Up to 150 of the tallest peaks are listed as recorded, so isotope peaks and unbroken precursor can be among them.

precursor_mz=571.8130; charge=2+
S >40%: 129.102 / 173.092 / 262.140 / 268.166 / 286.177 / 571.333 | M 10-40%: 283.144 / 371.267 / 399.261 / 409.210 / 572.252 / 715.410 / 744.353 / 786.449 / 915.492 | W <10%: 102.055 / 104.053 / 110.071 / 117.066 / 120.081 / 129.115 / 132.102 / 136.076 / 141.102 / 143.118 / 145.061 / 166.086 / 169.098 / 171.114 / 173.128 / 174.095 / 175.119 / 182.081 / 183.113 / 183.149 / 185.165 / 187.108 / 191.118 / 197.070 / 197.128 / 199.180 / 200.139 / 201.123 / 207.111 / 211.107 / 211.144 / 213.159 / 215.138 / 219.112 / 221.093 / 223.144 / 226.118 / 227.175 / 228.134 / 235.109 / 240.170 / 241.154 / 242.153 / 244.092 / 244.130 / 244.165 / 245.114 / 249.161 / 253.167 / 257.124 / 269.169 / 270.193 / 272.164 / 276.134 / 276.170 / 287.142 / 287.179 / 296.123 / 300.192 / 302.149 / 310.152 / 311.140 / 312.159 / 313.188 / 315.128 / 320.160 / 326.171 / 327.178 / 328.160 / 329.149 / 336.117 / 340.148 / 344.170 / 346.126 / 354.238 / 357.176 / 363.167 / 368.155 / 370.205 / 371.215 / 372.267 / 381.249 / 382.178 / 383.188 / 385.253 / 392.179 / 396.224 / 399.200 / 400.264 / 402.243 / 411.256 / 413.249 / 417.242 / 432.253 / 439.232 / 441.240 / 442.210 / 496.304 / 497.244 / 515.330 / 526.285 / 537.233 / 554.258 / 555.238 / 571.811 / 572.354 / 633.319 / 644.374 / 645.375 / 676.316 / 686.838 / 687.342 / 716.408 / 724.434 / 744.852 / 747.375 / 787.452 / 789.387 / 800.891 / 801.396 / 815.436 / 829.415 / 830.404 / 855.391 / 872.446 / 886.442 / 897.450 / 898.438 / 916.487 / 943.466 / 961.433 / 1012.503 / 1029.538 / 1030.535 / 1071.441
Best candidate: INEAAELINR [0.90]
Molecular formula: C48H83N15O17
Precursor mass error: +2.0 ppm
Share of listed intensity explained: 10%
Protein match: Acetolactate synthase (SAMN02745219_01101, A0A1M6E5D1)
Measured neutral mass: 1141.611 Da
Labelled peaks:
y8: 915.492
y6: 715.410
y7: 786.449
y9: 1029.538
y5: 644.374
b2: 228.134
y1: 175.119
y4: 515.330
p²⁺: 571.811
a2: 200.139
y3: 402.243
y8 iso1: 916.487
b2-NH3: 211.107
b3-NH3: 340.148
imm(E): 102.055
y6 iso1: 716.408
b3: 357.176
y5 iso1: 645.375
y9 iso1: 1030.535
y7 iso1: 787.452
y9-NH3: 1012.503
imm(R): 129.115

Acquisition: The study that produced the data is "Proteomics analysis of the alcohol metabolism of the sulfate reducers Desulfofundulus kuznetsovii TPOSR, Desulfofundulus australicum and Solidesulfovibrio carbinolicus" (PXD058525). Recorded for this sample: organism: Desulfofundulus kuznetsovii; strain: TPOSR; material: cells; genotype: wild type; treatment: electron donor: lactate (control); dose: 20 mM; time: mid-exponential phase; setting: 55 °C. Proteolysis was carried out with trypsin. Fragmentation by HCD; spectra measured on Orbitrap Exploris 480.